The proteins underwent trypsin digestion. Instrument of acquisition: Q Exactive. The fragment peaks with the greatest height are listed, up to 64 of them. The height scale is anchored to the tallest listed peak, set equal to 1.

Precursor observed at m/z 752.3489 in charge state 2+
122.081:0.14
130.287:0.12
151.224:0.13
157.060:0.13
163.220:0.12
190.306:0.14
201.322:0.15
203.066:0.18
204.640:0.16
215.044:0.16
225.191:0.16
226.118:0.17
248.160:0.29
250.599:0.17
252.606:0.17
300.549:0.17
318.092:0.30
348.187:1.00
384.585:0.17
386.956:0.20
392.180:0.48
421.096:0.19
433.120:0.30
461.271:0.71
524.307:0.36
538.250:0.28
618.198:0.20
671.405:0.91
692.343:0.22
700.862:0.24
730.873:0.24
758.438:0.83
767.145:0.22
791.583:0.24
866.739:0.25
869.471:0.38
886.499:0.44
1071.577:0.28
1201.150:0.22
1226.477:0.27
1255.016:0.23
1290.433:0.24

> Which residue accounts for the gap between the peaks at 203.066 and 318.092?
Here the gap is 115.026, a match for aspartate (D) with its residue mass of 115.027.

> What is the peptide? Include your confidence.
SDDDGQQSPILSNK - high

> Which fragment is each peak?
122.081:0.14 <unassigned>
130.287:0.12 <unassigned>
151.224:0.13 <unassigned>
157.060:0.13 <unassigned>
163.220:0.12 <unassigned>
190.306:0.14 <unassigned>
201.322:0.15 <unassigned>
203.066:0.18 <b2>
204.640:0.16 <unassigned>
215.044:0.16 <unassigned>
225.191:0.16 <unassigned>
226.118:0.17 <unassigned>
248.160:0.29 <unassigned>
250.599:0.17 <unassigned>
252.606:0.17 <unassigned>
300.549:0.17 <unassigned>
318.092:0.30 <b3>
348.187:1.00 <y3>
384.585:0.17 <unassigned>
386.956:0.20 <unassigned>
392.180:0.48 <unassigned>
421.096:0.19 <unassigned>
433.120:0.30 <b4>
461.271:0.71 <y4>
524.307:0.36 <unassigned>
538.250:0.28 <unassigned>
618.198:0.20 <b6>
671.405:0.91 <y6>
692.343:0.22 <unassigned>
700.862:0.24 <unassigned>
730.873:0.24 <unassigned>
758.438:0.83 <y7>
767.145:0.22 <unassigned>
791.583:0.24 <unassigned>
866.739:0.25 <unassigned>
869.471:0.38 <y8-NH3>
886.499:0.44 <y8>
1071.577:0.28 <y10>
1201.150:0.22 <unassigned>
1226.477:0.27 <unassigned>
1255.016:0.23 <unassigned>
1290.433:0.24 <unassigned>

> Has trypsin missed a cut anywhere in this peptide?
There are none.

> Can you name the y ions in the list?
y3, y4, y6, y7, y8 and y10.

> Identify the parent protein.
Heme oxygenase (staphylobilin-producing) 2 (isdI, Q99X56), residues 83 to 96.